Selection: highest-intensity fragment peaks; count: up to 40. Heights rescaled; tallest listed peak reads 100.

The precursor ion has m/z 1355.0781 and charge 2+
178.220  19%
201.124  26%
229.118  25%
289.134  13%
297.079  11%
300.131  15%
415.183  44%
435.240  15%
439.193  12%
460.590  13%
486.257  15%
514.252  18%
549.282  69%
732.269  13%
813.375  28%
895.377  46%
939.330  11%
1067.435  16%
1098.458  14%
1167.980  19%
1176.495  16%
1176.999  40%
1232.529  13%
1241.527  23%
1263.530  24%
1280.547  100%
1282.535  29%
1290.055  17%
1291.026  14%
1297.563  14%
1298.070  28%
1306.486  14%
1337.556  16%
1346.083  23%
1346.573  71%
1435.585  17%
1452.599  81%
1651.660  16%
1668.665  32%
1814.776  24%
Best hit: DIEGVGNQLDTDGDGRGDAC[Carbamidomethyl]DNC[Carbamidomethyl]KK (0.99)
Modifications: carbamidomethylation on C20 and carbamidomethylation on C23
Elemental formula: C104H169N35O46S2
Monoisotopic mass: 2708.1402 Da
Error: +0.5 ppm
Share of listed intensity explained: 79%
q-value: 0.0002
Protein's organism: Flavobacterium johnsoniae
Measured neutral mass: 2708.142 Da
Order taken from the database: G6-Q8, L9-D10, T11-D12, G13-D14, G15-R16, G17-D18, A19-D21, C23-K25
Ion assignments: a2 201.12, b2 229.12, C[Carbamidomethyl]K internal 289.13, GNQ internal 300.13, b4 415.18, y3 435.24, a5 486.26, b5 514.25, y4 549.28, b8 813.38, y7 895.38, y9 1067.44, y20(2+) 1098.46, y22-NH3(2+) 1167.98, y22(2+) 1176.50, y22(2+)+i 1177.00, y11-NH3 1263.53, y11 1280.55, y24(2+) 1297.56, y24(2+)+i 1298.07, p-H2O(2+) 1346.08, p-NH3(2+) 1346.57, y13 1452.60, y15-NH3 1651.66, y15 1668.67, b18 1814.78

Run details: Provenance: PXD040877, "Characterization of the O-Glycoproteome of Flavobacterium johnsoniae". Species of origin: Flavobacterium johnsoniae UW101. Sample details: strain: UW101; extract: SDS-PAGE gel bands, trypsin digest. The enzyme used for digestion was trypsin. Instrument for these spectra: Orbitrap Fusion Lumos.